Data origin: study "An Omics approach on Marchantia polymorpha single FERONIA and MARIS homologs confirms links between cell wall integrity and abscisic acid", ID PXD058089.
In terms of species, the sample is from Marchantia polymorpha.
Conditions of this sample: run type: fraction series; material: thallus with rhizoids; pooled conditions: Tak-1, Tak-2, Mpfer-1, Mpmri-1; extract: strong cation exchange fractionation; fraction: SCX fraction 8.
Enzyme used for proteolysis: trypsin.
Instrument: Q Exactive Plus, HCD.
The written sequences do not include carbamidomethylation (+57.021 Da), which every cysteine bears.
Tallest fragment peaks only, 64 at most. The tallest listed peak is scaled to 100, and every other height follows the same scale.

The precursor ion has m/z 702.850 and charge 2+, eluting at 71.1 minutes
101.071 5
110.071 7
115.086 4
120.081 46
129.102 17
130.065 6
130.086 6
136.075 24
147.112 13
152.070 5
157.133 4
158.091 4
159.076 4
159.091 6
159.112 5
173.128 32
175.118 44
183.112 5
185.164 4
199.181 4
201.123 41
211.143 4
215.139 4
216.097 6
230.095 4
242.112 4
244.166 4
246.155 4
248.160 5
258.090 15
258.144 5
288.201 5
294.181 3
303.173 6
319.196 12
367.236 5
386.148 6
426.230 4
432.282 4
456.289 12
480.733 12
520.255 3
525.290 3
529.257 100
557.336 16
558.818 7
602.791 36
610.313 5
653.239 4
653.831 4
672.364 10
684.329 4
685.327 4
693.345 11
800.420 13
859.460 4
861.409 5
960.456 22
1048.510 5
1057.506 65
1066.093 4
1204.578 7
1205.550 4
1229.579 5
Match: SIFPCQDTPIAR
Confidence in the match: confident
Formula: C61H97N17O19S; Calculated monoisotopic mass: 1403.6867 Da; Share of listed intensity explained: 67%; Order taken from the database: S1-I2, P9-I10
Ion assignments: 529.257 = y9++ | 1057.506 = y9 | 120.081 = imm. F | 175.118 = y1 | 201.123 = b2 | 602.791 = y10++ | 173.128 = a2 | 960.456 = y8 | 557.336 = y5 | 258.090 = PC internal | 800.420 = y7 | 456.289 = y4 | 480.733 = y8++ | 672.364 = y6 | 1204.578 = y10 | 386.148 = PCQ internal | 183.112 = b2-H2O | 101.071 = imm. Q | 211.143 = PI internal | 246.155 = y2 | 230.095 = PC-CO internal | 158.091 = y1-NH3 | 520.255 = y9-H2O++